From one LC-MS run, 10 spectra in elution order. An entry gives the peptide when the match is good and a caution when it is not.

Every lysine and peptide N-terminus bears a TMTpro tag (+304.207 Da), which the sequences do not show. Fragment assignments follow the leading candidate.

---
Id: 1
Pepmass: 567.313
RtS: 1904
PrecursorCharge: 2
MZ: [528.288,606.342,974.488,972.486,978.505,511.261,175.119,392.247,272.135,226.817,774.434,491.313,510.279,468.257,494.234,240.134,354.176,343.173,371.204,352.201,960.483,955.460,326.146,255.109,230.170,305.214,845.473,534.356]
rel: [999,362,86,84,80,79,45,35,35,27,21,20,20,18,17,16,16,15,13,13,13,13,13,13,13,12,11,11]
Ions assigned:
| m/z | ion |
|---|---|
| 175.119 | y1 |
| 528.288 | y5 |
| 392.247 | b1 |
| 491.313 | b2 |
| 606.342 | b3 |
| 774.434 | b5 |
| 845.473 | b6 |
| 272.135 | y2-NH3 |
| 343.173 | y3-NH3 |
| 511.261 | y5-NH3 |
| 240.134 | internal PAA |
| 354.176 | internal PAAN |
| 305.214 | cleaved tag |
Peptide call: SVDPAANR [high, 99%]
Monoisotopic mass: 1132.6161 Da
From protein: Transcriptional regulator (dctD, Q6MJ90)
Order not fixed by the main ion series: P4-A5

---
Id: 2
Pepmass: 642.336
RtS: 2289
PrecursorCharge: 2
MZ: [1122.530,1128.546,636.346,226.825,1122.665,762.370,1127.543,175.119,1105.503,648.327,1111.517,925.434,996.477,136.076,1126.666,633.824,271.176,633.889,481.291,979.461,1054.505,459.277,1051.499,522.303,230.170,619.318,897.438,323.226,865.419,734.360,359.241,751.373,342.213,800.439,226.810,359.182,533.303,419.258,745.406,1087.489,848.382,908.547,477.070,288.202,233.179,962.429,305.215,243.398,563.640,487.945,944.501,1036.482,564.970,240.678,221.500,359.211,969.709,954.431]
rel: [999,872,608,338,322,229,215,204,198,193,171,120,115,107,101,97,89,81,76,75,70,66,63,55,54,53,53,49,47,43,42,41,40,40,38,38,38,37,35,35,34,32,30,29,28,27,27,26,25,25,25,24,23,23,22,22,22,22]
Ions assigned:
| m/z | ion |
|---|---|
| 175.119 | y1 |
| 288.202 | y2 |
| 359.241 | y3 |
| 522.303 | y4 |
| 636.346 | y5 |
| 751.373 | y6 |
| 865.419 | y7 |
| 419.258 | b1 |
| 533.303 | b2 |
| 648.327 | b3 |
| 762.370 | b4 |
| 925.434 | b5 |
| 996.477 | b6 |
| 271.176 | y2-NH3 |
| 342.213 | y3-NH3 |
| 619.318 | y5-NH3 |
| 848.382 | y7-NH3 |
| 897.438 | a5 |
| 633.824 | precursor-NH3^2+ |
| 136.076 | imm. Y |
| 305.215 | cleaved tag |
Peptide call: NNDNYALR [high, 99%]
Monoisotopic mass: 1282.6591 Da
From protein: Uncharacterized protein (Bd2430, Q6MKG3)
Order not fixed by the main ion series: none

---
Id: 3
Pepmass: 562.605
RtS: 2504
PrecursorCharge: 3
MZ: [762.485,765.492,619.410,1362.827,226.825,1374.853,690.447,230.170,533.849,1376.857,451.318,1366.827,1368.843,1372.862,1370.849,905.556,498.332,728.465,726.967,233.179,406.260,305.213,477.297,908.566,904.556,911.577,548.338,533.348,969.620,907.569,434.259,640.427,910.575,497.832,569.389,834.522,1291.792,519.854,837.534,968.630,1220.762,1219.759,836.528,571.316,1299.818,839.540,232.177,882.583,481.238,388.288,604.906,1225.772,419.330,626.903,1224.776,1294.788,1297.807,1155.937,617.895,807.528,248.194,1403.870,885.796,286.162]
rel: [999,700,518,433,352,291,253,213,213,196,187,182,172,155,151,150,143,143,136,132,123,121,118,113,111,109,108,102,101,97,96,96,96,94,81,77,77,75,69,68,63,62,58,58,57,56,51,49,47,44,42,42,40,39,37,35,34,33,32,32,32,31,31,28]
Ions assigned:
| m/z | ion |
|---|---|
| 434.259 | b1 |
| 571.316 | b2 |
| 286.162 | b2^2+ |
| 481.238 | b5^2+ |
| 406.260 | a1 |
| 305.213 | cleaved tag |
Peptide call: EHFNEM[Oxidation]QAGFR [medium, 80%]; or another sequence or form [very low, 20%]

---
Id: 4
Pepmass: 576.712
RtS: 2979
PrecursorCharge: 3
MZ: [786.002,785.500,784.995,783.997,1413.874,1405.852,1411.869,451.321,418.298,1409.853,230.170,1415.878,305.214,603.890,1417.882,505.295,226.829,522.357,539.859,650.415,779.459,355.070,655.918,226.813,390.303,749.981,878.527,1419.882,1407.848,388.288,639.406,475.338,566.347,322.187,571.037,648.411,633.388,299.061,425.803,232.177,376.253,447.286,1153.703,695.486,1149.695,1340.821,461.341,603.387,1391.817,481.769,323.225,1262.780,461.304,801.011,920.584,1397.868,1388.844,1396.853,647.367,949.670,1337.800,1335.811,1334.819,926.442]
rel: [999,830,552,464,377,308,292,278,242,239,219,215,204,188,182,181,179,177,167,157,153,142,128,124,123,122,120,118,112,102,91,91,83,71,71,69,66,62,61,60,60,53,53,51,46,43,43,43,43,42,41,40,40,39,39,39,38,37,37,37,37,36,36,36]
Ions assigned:
| m/z | ion |
|---|---|
| 451.321 | y1 |
| 522.357 | y2 |
| 650.415 | y3 |
| 779.459 | y4 |
| 878.527 | y5 |
| 655.918 | y6^2+ |
| 418.298 | b1 |
| 425.803 | b2^2+ |
| 949.670 | b3 |
| 475.338 | b3^2+ |
| 539.859 | b4^2+ |
| 603.890 | b5^2+ |
| 639.406 | b6^2+ |
| 633.388 | y3-NH3 |
| 390.303 | a1 |
| 571.037 | precursor-NH3^3+ |
| 305.214 | cleaved tag |
Peptide call: IKVEQAK [high, 99%]
Monoisotopic mass: 1727.1127 Da
From protein: Zinc protease (Bd3869, Q6MGQ5)
Order not fixed by the main ion series: none

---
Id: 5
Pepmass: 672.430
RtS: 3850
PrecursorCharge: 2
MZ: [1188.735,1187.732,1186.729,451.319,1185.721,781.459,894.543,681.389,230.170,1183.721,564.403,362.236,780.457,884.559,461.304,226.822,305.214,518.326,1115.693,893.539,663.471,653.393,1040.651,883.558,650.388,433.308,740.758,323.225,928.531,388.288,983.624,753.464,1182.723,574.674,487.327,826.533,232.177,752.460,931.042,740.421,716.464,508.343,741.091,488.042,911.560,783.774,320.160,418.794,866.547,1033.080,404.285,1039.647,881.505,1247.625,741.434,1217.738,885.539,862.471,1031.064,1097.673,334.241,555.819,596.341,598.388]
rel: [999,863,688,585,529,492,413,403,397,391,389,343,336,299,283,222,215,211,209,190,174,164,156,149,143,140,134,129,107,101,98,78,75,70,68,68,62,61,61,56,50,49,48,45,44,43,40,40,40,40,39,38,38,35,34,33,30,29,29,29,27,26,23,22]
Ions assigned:
| m/z | ion |
|---|---|
| 451.319 | y1 |
| 564.403 | y2 |
| 663.471 | y3 |
| 826.533 | y4 |
| 883.558 | y5 |
| 362.236 | b1 |
| 461.304 | b2 |
| 518.326 | b3 |
| 681.389 | b4 |
| 780.457 | b5 |
| 893.539 | b6 |
| 334.241 | a1 |
| 433.308 | a2 |
| 653.393 | a4 |
| 752.460 | a5 |
| 320.160 | internal VGY |
| 305.214 | cleaved tag |
Peptide call: GVGYVLK [high, 99%]
Monoisotopic mass: 1342.8470 Da
From protein: Two component response regulator (ragA, Q6MHZ0)
Order not fixed by the main ion series: none

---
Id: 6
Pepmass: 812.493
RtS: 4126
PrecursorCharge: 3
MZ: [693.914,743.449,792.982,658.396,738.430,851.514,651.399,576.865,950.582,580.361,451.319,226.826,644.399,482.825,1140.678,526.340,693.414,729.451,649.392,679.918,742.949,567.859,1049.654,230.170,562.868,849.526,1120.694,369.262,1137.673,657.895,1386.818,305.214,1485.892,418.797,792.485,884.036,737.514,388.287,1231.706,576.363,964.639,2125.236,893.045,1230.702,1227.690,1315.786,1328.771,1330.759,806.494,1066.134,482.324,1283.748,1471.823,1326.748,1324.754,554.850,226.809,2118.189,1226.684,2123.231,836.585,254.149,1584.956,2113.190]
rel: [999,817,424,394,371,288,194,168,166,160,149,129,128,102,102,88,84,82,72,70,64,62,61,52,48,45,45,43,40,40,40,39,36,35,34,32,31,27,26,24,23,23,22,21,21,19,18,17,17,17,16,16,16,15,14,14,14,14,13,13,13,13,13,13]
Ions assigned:
| m/z | ion |
|---|---|
| 451.319 | y1 |
| 580.361 | y2 |
| 651.399 | y3 |
| 738.430 | y4 |
| 851.514 | y5 |
| 950.582 | y6 |
| 1049.654 | y7 |
| 1120.694 | y8 |
| 1283.748 | y9 |
| 1471.823 | y11 |
| 737.514 | b1 |
| 369.262 | b1^2+ |
| 836.585 | b2 |
| 418.797 | b2^2+ |
| 964.639 | b3 |
| 482.825 | b3^2+ |
| 526.340 | b4^2+ |
| 576.865 | b5^2+ |
| 1315.786 | b6 |
| 658.396 | b6^2+ |
| 1386.818 | b7 |
| 693.914 | b7^2+ |
| 1485.892 | b8 |
| 743.449 | b8^2+ |
| 1584.956 | b9 |
| 792.982 | b9^2+ |
| 849.526 | b10^2+ |
| 893.045 | b11^2+ |
| 567.859 | b5-H2O^2+ |
| 649.392 | b6-H2O^2+ |
| 884.036 | b11-H2O^2+ |
| 806.494 | precursor-H2O^3+ |
| 305.214 | cleaved tag |
Peptide call: KVQSTYAVVLSAEK [high, 99%]
Monoisotopic mass: 2434.4617 Da
From protein: Outer membrane efflux protein (tolC, Q6MP65)
Order not fixed by the main ion series: none

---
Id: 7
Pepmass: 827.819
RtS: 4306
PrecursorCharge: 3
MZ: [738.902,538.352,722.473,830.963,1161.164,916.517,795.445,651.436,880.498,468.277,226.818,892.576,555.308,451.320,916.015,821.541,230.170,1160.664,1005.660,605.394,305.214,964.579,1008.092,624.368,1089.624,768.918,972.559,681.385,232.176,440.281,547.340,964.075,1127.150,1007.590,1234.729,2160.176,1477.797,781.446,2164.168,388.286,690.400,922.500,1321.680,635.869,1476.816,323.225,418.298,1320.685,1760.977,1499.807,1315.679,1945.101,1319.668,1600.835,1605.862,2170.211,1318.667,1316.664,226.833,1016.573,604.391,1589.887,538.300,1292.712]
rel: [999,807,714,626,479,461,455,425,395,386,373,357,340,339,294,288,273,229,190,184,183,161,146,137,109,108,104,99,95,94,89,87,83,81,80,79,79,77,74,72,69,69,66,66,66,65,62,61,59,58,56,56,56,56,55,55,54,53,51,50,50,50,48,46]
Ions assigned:
| m/z | ion |
|---|---|
| 451.320 | y1 |
| 538.352 | y2 |
| 651.436 | y3 |
| 722.473 | y4 |
| 821.541 | y5 |
| 892.576 | y6 |
| 1005.660 | y7 |
| 1234.729 | y9 |
| 964.075 | y12^2+ |
| 1007.590 | y13^2+ |
| 468.277 | b1 |
| 555.308 | b2 |
| 624.368 | b5^2+ |
| 681.385 | b6^2+ |
| 738.902 | b7^2+ |
| 1589.887 | b8 |
| 795.445 | b8^2+ |
| 830.963 | b9^2+ |
| 880.498 | b10^2+ |
| 916.015 | b11^2+ |
| 972.559 | b12^2+ |
| 440.281 | a1 |
| 922.500 | internal PYKND |
| 305.214 | cleaved tag |
| 916.517 | b11^2+ isotope |
| 964.579 | y12^2+ isotope |
| 1008.092 | y13^2+ isotope |
Peptide call: YSPYKNDIAVAISK [high, 99%]
Monoisotopic mass: 2480.4460 Da
From protein: Oxidoreductase (Bd2890, Q6MJ93)
Order not fixed by the main ion series: P3-K5

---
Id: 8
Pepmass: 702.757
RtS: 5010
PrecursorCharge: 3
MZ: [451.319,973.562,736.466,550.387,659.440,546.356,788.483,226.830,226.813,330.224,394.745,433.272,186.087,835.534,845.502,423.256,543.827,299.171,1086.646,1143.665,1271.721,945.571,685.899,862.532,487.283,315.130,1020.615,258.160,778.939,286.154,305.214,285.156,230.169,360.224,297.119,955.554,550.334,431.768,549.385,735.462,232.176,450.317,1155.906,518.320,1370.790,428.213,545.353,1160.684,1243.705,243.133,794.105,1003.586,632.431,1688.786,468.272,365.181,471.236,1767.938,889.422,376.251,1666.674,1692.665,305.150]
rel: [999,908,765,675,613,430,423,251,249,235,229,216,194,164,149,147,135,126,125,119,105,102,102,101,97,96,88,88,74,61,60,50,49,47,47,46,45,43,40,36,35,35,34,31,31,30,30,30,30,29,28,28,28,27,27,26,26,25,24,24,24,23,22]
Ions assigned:
| m/z | ion |
|---|---|
| 451.319 | y1 |
| 550.387 | y2 |
| 736.466 | y3 |
| 835.534 | y4 |
| 1020.615 | y6 |
| 433.272 | b1 |
| 546.356 | b2 |
| 659.440 | b3 |
| 788.483 | b4 |
| 845.502 | b5 |
| 973.562 | b6 |
| 1086.646 | b7 |
| 1143.665 | b8 |
| 1271.721 | b9 |
| 1370.790 | b10 |
| 360.224 | y3-NH3^2+ |
| 1003.586 | y6-NH3 |
| 955.554 | b6-H2O |
| 945.571 | a6 |
| 186.087 | internal GQ |
| 243.133 | internal LE |
| 258.160 | internal VW-CO |
| 285.156 | internal GQV |
| 286.154 | internal VW |
| 297.119 | internal EGQ-H2O |
| 299.171 | internal GQI |
| 315.130 | internal EGQ |
| 428.213 | internal LEGQ |
| 471.236 | internal GQVW |
| 305.214 | cleaved tag |
Peptide call: QLLEGQIGQVWVK [high, 99%]
Monoisotopic mass: 2105.2494 Da
From protein: Exodeoxyribonuclease 7 large subunit (xseA, Q6MR97)
Order not fixed by the main ion series: none

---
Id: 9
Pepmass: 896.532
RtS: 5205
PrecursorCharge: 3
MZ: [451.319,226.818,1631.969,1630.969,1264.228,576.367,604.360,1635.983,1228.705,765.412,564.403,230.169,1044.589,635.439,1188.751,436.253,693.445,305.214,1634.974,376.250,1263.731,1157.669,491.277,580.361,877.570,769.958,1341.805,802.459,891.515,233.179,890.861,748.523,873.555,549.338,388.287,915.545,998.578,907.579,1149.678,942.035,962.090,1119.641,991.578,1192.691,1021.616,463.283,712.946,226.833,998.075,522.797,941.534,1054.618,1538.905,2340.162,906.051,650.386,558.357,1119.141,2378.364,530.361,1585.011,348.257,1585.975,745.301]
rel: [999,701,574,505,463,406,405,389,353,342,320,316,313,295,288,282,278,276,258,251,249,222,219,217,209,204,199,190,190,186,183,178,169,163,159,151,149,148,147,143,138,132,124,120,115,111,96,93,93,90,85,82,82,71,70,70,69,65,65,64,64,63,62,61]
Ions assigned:
| m/z | ion |
|---|---|
| 451.319 | y1 |
| 580.361 | y2 |
| 693.445 | y3 |
| 907.579 | y5 |
| 1021.616 | y6 |
| 1149.678 | y7 |
| 962.090 | y11^2+ |
| 436.253 | b1 |
| 549.338 | b2 |
| 650.386 | b3 |
| 765.412 | b4 |
| 991.578 | b6 |
| 1538.905 | b8 |
| 769.958 | b8^2+ |
| 941.534 | b11^2+ |
| 998.075 | b12^2+ |
| 1054.618 | b13^2+ |
| 1119.141 | b14^2+ |
| 890.861 | precursor-NH3^3+ |
| 305.214 | cleaved tag |
| 942.035 | b11^2+ isotope |
| 998.578 | b12^2+ isotope |
| 1119.641 | b14^2+ isotope |
Peptide call: MITDLLKDQNTLLEK [high, 99%]
Monoisotopic mass: 2686.5761 Da
From protein: histidine kinase (Bd1657, Q6MMH4)
Order not fixed by the main ion series: K7-D8

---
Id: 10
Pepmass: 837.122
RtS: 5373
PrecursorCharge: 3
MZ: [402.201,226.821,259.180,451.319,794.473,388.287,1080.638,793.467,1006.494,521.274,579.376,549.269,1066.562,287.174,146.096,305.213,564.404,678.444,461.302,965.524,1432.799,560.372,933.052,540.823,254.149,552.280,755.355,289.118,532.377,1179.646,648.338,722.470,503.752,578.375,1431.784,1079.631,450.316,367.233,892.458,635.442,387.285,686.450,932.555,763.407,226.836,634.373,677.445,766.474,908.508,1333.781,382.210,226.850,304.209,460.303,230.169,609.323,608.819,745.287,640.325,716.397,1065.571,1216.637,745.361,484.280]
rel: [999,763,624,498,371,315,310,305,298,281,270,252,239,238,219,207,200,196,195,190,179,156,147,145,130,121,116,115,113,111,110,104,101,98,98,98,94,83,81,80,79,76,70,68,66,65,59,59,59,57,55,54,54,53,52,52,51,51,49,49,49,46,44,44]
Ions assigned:
| m/z | ion |
|---|---|
| 451.319 | y1 |
| 564.404 | y2 |
| 635.442 | y3 |
| 722.470 | y4 |
| 634.373 | b3 |
| 763.407 | b4 |
| 892.458 | b5 |
| 1006.494 | b6 |
| 1216.637 | b8 |
| 305.213 | cleaved tag |
Peptide call: SELEENPILEEAESALK [fairly high, 90%]
Monoisotopic mass: 2508.3456 Da
From protein: RNA polymerase sigma-54 factor (rpoN, Q6MPK9)
Order not fixed by the main ion series: S1-L3, P7-I8, L9-E13

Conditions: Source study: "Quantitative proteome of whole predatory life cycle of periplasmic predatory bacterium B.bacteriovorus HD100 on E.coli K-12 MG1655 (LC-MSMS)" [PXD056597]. The material is from Bdellovibrio bacteriovorus HD100. Recorded for this sample: strain: HD100 and K-12 MG1655; material: cell pellet; genotype: wild type; medium: Ca/HEPES buffer. The sample was digested using trypsin. Note that the instrument was Orbitrap Fusion Lumos.